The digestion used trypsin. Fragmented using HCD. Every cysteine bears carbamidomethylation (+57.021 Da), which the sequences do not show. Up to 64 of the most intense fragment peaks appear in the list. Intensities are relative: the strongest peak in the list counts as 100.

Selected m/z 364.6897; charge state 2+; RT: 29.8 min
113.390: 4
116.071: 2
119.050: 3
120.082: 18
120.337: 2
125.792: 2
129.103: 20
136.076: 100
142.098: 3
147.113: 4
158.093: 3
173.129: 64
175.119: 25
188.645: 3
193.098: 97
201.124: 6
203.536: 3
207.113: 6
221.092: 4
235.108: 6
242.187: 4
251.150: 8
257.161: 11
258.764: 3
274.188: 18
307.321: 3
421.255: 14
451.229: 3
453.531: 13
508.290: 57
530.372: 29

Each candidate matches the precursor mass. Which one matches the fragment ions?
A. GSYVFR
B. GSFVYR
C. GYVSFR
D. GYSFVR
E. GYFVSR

D
Looking at matched b and y ions, we get 2 for A, 1 for B, 3 for C, 5 for D and 3 for E.

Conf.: fairly confident
Fragment ions: immonium F 120.08; immonium Y 136.08; y(1)-NH3 158.09; y(1) 175.12; a(2) 193.10; SF-CO internal 207.11; b(2) 221.09; SF internal 235.11; y(2)-NH3 257.16; y(2) 274.19; y(3) 421.26; y(4) 508.29